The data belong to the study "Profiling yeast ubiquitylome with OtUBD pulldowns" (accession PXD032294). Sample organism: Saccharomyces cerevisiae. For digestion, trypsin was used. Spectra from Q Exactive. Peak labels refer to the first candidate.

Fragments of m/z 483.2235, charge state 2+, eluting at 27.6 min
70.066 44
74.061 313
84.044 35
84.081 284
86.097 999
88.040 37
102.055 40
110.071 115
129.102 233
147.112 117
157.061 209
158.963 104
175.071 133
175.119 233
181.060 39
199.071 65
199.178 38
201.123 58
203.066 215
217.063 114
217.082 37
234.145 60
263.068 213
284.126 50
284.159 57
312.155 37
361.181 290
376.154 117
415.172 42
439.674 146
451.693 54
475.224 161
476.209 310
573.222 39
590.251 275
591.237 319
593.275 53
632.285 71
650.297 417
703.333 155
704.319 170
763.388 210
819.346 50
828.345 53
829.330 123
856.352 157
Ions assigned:
74.061 → T immonium
84.044 → E-H2O immonium
84.081 → K-NH3 immonium
86.097 → L/I immonium
88.040 → D immonium
102.055 → E immonium
129.102 → y1-H2O
147.112 → y1
175.071 → a2
203.066 → b2
234.145 → y2
593.275 → y5
632.285 → y6-H2O
650.297 → y6
763.388 → y7
819.346 → b8
Proposed sequence: SDLGTEESK [0.99]
Mods: none | Elemental formula: C38H64N10O19 | Precursor mass error: -2.6 ppm | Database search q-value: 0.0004 | Source protein: Guanine nucleotide exchange factor subunit RIC1 (RIC1, P40395) | Residues: 970-978 | Order not fixed by the main ion series: S1-D2, T5-E7
Another precursor seems to contribute: M[+15.9949]DLDNGER [z=2] - y1 175.119, b2 263.068, y3 361.181, b3 376.154, y4 475.224, y5 590.251, y6 703.333